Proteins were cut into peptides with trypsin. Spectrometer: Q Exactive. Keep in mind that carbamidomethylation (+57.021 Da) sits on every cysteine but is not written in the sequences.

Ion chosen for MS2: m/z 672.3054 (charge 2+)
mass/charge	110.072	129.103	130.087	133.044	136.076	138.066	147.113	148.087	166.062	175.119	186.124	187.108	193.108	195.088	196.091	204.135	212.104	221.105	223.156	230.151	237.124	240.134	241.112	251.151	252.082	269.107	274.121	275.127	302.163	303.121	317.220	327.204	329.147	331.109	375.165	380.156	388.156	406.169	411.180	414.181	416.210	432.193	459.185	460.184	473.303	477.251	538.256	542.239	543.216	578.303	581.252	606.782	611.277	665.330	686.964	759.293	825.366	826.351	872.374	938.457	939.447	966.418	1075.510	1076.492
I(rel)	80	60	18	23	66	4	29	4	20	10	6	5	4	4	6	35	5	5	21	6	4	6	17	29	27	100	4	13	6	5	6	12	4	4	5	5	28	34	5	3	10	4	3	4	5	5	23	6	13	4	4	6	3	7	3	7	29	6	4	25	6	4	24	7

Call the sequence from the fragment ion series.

Given a precursor m/z of 672.3054 and a charge of 2+, the neutral mass equals 1342.596 Da.

The y ladder begins at 19.018 (water plus a proton) and is read from the C-terminus:
y1 147.113: +128.095 = K
y2 204.135: +57.022 = G
y3 317.220: +113.085 = L/I
y4 477.251: +160.031 = C(+57.02)
y5 578.303: +101.052 = T
y6 665.330: +87.027 = S
y7 825.366: +160.036 = C(+57.02)
y8 938.457: +113.091 = L/I
y9 1075.510: +137.053 = H
Step from the final y ion to the whole peptide (MH+): 268.09 = a gap that could be H + M

Starting from a proton (1.007), the b series reads from the N-terminus:
b2 269.107: +268.100 = a gap that could be H + M
b3 406.169: +137.062 = H

The steps fix [268.100 Da]HLCSTCLGK, where a mass stands for residues that they leave open. Leu and Ile weigh the same, so both are written L.

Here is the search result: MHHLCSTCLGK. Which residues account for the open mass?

MH weighs 268.099, for the gap of 268.100.
Total: 1342.594 Da calculated, 1342.596 Da from the precursor.

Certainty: near certain
Fragment annotation:
147.113  y1 +K
204.135  y2 +G
317.220  y3 +L
477.251  y4 +C
578.303  y5 +T
665.330  y6 +S
825.366  y7 +C
938.457  y8 +L
1075.510  y9 +H
538.256  y9++
606.782  y10++ +H
269.107  b2 +MH
406.169  b3 +H
129.103  y1-H2O
130.087  y1-NH3
186.124  y2-H2O
187.108  y2-NH3
388.156  b3-H2O
241.112  a2
223.156  int(HL-CO)
251.151  int(HL)
274.121  int(LC)
275.127  int(HH)
411.180  int(HLC)
432.193  int(TCLG)
110.072  imm H
133.044  imm C(cam)